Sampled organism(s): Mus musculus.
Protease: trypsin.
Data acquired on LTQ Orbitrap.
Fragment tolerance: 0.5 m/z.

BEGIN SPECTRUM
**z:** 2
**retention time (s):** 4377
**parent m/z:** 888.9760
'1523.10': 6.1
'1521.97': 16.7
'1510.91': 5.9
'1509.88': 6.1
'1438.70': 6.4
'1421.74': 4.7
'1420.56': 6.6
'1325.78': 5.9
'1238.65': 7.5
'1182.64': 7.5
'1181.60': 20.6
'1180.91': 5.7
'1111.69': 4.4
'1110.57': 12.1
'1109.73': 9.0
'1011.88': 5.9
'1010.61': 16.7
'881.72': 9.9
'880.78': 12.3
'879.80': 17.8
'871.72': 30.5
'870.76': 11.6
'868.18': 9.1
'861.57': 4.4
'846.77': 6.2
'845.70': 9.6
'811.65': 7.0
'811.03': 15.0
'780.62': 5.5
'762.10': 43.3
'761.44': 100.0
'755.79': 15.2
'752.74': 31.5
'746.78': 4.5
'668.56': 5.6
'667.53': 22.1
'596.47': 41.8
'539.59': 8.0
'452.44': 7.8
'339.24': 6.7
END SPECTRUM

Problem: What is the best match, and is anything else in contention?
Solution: GVVPEDAVETLAGSLGTR[Label:13C(6)]
Confidence: 99%

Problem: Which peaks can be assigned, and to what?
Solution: 339.24 = y3, 452.44 = y4, 539.59 = y5, 596.47 = y6, 667.53 = y7, 780.62 = y8, 1010.61 = y10, 1109.73 = y11, 1180.91 = y12, 1521.97 = y15, 761.44 = y15 2+, 811.03 = y16 2+, 1110.57 = b11, 1181.60 = b12, 1238.65 = b13, 1325.78 = b14, 1438.70 = b15, 752.74 = y15-H2O 2+, 879.80 = precursor-H2O 2+, 1111.69 = b11 13C, 1182.64 = b12 13C, 1523.10 = y15 13C